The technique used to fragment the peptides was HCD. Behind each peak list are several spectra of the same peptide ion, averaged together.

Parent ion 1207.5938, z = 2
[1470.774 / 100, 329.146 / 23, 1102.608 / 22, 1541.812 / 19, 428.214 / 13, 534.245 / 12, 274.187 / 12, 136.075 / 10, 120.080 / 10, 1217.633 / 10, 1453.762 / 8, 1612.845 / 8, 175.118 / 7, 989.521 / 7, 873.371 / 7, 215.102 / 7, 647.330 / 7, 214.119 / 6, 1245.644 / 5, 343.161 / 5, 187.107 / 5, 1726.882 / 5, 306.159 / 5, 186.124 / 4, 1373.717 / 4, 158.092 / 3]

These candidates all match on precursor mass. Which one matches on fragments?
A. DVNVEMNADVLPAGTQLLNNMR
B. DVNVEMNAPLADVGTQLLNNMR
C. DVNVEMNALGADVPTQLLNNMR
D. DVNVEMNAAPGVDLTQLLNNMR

The answer is D. Matched b and y ions by option: 12 for A, 12 for B, 12 for C and 16 for D.

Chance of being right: 99%
Peak assignments:
- y1+, 175.118
- y2+, 306.159
- y4+, 534.245
- y5+, 647.330
- y8+, 989.521
- y9+, 1102.608
- y10+, 1217.633
- y12+, 1373.717
- y13+, 1470.774
- y14+, 1541.812
- y15+, 1612.845
- y16+, 1726.882
- b2+, 215.102
- b3+, 329.146
- b4+, 428.214
- b8+, 873.371
- y1-NH3+, 158.092
- y13-NH3+, 1453.762
- a2+, 187.107
- VN-CO internal, 186.124
- VN internal, 214.119
- NVE internal, 343.161